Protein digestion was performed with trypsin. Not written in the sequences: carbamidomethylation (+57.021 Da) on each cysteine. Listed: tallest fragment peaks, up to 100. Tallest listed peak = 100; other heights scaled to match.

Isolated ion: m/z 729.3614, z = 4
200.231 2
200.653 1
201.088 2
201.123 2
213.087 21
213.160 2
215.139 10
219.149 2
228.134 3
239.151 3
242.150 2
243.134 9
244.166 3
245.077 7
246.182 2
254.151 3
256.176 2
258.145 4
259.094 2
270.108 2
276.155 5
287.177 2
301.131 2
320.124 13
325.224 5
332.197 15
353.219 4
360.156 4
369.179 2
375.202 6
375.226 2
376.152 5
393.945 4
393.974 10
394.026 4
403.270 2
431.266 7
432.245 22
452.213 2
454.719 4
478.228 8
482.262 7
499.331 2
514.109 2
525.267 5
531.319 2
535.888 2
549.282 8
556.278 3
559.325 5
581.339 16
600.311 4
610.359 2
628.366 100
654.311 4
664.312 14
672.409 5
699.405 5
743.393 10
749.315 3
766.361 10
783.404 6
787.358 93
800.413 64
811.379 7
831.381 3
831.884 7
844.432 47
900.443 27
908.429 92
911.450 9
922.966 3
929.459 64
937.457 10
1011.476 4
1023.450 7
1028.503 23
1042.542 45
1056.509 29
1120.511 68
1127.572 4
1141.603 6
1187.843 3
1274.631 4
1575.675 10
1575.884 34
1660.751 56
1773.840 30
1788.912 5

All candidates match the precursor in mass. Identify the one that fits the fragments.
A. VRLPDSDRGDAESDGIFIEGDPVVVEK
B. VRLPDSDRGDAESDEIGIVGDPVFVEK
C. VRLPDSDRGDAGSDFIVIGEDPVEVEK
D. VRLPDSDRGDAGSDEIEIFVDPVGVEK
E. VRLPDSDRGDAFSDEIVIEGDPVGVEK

VRLPDSDRGDAFSDEIVIEGDPVGVEK, labeled E. A count of matched b and y ions gives 6 for A, 6 for B, 6 for C, 10 for D and 17 for E.

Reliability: fairly high, 90%
What each peak is:
276.16  y(2)
375.23  y(3)
432.25  y(4)
531.32  y(5)
628.37  y(6)
743.39  y(7)
800.41  y(8)
929.46  y(9)
1042.54  y(10)
1141.60  y(11)
256.18  b(2)
581.34  b(5)
783.40  b(7)
556.28  b(10)^2
766.36  b(14)^2
1660.75  b(15)
1773.84  b(16)
258.15  y(2)-H2O
610.36  y(6)-H2O
911.45  y(9)-H2O
239.15  b(2)-NH3
254.15  PVG internal
270.11  GDP internal
353.22  PVGV internal
369.18  GDPV internal
482.26  PVGVE internal
Apparently also in the isolation window: LAFVQLPPDTSDR (2+), giving b(3) 332.20, b(4) 431.27, y(4) 478.23, b(5) 559.33, b(6) 672.41, y(7) 787.36, y(8) 900.44, y(9) 1028.50, y(10) 1127.57, y(11) 1274.63